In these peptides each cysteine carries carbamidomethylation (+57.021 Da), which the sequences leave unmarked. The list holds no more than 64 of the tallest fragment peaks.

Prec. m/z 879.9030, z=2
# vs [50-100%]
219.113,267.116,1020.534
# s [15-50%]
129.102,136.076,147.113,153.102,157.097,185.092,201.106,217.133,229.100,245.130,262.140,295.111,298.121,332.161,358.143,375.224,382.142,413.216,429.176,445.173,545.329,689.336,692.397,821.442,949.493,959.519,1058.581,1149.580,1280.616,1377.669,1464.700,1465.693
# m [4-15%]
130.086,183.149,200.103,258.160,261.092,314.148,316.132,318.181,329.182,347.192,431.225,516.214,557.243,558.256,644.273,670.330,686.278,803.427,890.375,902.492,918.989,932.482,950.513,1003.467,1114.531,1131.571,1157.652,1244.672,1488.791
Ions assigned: y1 +K (147.113) | y2 +D (262.140) | y3 +L (375.224) | y5 +GI (545.329) | y6 +F (692.397) | y7 +E (821.442) | y8 +Q (949.493) | y9 +A (1020.534) | y10 +E (1149.580) | y11 +M (1280.616) | y12 +P (1377.669) | y12^2 (689.336) | y13 +S (1464.700) | b2 +YM (295.111) | b3 +S (382.142) | y1-18 (129.102) | y1-17 (130.086) | y7-18 (803.427) | y10-18 (1131.571) | a2 (267.116) | SP-28 internal (157.097) | SP internal (185.092) | AQ internal (200.103) | PM-28 internal (201.106) | PM internal (229.100) | ME internal (261.092) | MSP-18 internal (298.121) | MSP internal (316.132) | FGI internal (318.181) | PME internal (358.143) | PMEA internal (429.176) | SPME internal (445.173) | PMEAQE internal (686.278) | imm(Y) (136.076) | y13+i (1465.693)
Suggested sequence: YMSPMEAQEFGILDK (99%)
Calculated mass: 1757.8004 Da; Explained intensity: 66%; Bond coverage: 12 of 14; Protein match: ATP-dependent Clp protease proteolytic subunit, mitochondrial (Clpp, O88696); Location: 225-239; Neutral mass: 1757.791 Da; Residues whose order the peaks leave open: Y1-M2, G11-I12

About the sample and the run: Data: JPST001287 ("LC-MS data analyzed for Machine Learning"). The sample under study is from Mus musculus. Recorded for this sample: strain: C57BL/6; material: liver; health: healthy adult male; extract: tryptic and Lys-C peptides. Protease for the digest: trypsin. The mass spectrometer used for acquisition was Q Exactive.